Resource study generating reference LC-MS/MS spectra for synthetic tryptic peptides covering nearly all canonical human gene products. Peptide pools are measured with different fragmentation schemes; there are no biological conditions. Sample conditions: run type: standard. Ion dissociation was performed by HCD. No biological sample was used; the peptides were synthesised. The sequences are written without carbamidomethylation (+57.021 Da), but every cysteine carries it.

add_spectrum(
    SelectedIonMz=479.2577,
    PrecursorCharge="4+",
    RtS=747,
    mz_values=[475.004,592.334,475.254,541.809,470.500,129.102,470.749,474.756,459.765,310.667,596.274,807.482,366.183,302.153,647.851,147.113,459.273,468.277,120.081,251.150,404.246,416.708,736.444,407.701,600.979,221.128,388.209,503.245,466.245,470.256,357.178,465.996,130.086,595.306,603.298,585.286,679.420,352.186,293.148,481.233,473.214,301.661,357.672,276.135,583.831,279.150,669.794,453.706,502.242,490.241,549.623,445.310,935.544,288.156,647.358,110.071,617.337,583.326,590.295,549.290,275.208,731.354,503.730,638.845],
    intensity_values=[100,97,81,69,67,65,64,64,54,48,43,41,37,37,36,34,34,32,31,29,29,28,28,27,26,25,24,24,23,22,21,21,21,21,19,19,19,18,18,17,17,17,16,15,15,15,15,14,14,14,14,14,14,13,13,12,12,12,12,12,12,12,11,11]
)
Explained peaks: y1 147.113 | y2 275.208 | y4 445.310 | y6 679.420 | y7 736.444 | y8 807.482 | y8++ 404.246 | y9 935.544 | y9++ 468.277 | y10++ 541.809 | y11++ 592.334 | y16+++ 600.979 | b2 251.150 | b3 388.209 | b5 603.298 | b5++ 302.153 | b6 731.354 | b6++ 366.183 | b7++ 416.708 | b8++ 490.241 | y1-H2O 129.102 | y1-NH3 130.086 | y9-NH3++ 459.765 | y11-H2O++ 583.326 | y12-H2O++ 647.358 | y12-NH3++ 647.851 | b5-H2O 585.286 | b5-H2O++ 293.148 | b6-H2O++ 357.178 | b6-NH3++ 357.672 | b7-H2O++ 407.701 | b8-H2O++ 481.233 | p-H2O++++ 474.756 | p-NH3++++ 475.004 | int FQ 276.135 | imm H 110.071 | imm F 120.081 | p-NH3++++ isotope 475.254 | y11-H2O++ isotope 583.831
Possible peptides:
* LHHNTQTFQAGPHAVKK	confident, 99%
Chemical formula: C85H132N28O23
Calculated mass: 1913.0020 Da
Precursor error: -0.2 ppm
Explained intensity: 68%
Cleavages seen: 13 of 16
Order not fixed by the main ion series: N4-T5, P12-H13, A14-V15